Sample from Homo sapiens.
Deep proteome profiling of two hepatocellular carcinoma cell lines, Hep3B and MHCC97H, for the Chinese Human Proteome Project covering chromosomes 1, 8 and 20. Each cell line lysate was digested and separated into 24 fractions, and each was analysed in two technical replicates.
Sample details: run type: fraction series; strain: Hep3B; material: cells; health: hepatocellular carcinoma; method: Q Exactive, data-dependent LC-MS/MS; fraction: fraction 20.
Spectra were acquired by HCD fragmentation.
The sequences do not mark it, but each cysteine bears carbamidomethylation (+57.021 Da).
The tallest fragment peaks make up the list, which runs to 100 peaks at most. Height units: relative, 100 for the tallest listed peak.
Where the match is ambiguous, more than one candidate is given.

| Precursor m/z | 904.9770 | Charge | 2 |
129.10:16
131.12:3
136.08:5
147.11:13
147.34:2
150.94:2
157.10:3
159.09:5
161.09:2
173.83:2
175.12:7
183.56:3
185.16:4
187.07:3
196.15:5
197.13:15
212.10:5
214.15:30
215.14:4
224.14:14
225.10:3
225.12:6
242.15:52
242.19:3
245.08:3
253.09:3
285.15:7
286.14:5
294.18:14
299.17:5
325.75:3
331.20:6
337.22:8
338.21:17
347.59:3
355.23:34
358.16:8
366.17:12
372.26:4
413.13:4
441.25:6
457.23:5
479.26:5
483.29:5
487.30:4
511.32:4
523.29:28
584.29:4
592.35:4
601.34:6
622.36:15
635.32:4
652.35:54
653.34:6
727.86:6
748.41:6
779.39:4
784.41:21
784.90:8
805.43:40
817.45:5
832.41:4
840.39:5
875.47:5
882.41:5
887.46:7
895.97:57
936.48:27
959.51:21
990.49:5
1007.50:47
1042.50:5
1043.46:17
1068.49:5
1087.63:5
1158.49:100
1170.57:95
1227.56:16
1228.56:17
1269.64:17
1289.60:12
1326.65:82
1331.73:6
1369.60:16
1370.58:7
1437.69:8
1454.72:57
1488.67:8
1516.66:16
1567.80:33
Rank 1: QLLQGVYAMGFNRPSK
Estimated confidence: 99%
Mods: none
Chemical formula: C81H129N23O22S
Precursor mass error: -0.5 ppm
Backbone bonds with an ion: 13 of 15
Observed mass: 1807.939 Da
Residues whose order the peaks leave open: Q1-L2, P14-S15
Peaks accounted for:
y1-H2O: 129.10
imm Y: 136.08
y1: 147.11
internal GV: 157.10
a2: 214.15
b2-H2O: 224.14
b2-NH3: 225.12
b2: 242.15
internal QGV: 285.15
internal LQG: 299.17
y3: 331.20
b3-H2O: 337.22
b3-NH3: 338.21
b3: 355.23
b4: 483.29
y4: 487.30
b5-NH3: 523.29
y5: 601.34
b6-NH3: 622.36
y11^2+: 635.32
y13^2+: 727.86
y6: 748.41
b14-H2O^2+: 779.39
y14^2+: 784.41
y7: 805.43
parent-H2O^2+: 895.97
y8: 936.48
y9-NH3: 990.49
y9: 1007.50
y10: 1170.57
y11: 1269.64
y12: 1326.65
y13-NH3: 1437.69
y13: 1454.72
y14: 1567.80